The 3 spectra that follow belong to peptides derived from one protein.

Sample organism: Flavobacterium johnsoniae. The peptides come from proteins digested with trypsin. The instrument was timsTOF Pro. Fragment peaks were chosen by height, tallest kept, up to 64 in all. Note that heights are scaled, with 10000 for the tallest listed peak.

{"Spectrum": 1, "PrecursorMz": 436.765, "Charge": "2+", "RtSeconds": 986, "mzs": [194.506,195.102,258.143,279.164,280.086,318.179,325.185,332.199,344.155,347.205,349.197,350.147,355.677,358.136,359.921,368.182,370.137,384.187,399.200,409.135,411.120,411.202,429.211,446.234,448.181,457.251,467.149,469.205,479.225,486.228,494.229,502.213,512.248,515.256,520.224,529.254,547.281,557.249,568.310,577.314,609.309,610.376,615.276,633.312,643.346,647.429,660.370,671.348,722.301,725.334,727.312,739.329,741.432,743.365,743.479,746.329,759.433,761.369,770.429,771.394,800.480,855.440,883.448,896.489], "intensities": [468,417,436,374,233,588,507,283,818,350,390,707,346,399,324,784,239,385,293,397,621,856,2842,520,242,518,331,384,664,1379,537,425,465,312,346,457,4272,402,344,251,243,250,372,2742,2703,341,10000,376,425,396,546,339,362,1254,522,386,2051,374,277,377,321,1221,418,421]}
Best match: LVITQNGK 0.99
Explained peaks:
660.370 → y6
547.281 → y5
429.211 → y4-NH3
759.433 → y7
344.155 → internal-TQN
318.179 → y3
446.234 → y4

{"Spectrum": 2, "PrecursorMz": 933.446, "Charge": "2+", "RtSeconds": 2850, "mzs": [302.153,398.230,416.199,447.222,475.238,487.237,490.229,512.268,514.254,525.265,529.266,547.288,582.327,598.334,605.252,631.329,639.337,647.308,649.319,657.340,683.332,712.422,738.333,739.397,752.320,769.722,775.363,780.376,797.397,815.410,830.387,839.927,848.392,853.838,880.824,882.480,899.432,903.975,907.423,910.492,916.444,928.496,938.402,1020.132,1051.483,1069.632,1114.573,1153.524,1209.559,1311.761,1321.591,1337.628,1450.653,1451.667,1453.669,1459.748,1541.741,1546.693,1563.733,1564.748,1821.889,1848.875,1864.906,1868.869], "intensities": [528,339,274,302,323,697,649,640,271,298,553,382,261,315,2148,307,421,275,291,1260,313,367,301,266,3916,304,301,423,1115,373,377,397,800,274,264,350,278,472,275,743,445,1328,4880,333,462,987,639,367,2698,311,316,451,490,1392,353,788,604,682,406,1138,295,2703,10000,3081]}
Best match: GIMLNQGTIWFDEEGR 0.99
Explained peaks:
938.402 → y7
752.320 → y6
1209.559 → y10
605.252 → y5
1451.667 → y12
928.496 → b9
657.340 → b6
1564.748 → y13
797.397 → b8-H2O
848.392 → y14 2+
910.492 → b9-H2O
487.237 → internal-MLNQ
490.229 → y4
1114.573 → b10
302.153 → b3
1051.483 → y8
1337.628 → y11
639.337 → b6-H2O
815.410 → b8

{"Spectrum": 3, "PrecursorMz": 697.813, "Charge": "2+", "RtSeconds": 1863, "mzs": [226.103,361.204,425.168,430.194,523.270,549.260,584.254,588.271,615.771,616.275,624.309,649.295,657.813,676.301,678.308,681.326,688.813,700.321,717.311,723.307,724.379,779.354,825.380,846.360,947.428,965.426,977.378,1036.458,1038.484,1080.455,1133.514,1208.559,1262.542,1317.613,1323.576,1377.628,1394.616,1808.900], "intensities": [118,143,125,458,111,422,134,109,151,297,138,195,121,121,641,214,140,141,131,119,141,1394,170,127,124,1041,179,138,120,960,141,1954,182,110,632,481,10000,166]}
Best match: ADKDWTEMGWR 0.99
Explained peaks:
1394.616 → p
1208.559 → y9
779.354 → y6
965.426 → y7
1080.455 → y8
678.308 → y5
1323.576 → y10
430.194 → b4
549.260 → y4
616.275 → b5
361.204 → y2
688.813 → p-H2O 2+
717.311 → b6
846.360 → b7
947.428 → y7-H2O

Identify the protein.
Uncharacterized protein (SAMN05444388_108177, A0A1M5RL74).

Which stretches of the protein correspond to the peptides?
ADKDWTEMGWR (89-99), GIMLNQGTIWFDEEGR (100-115), LVITQNGK (233-240).

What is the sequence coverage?
That is 35 of 252 residues, so 14%.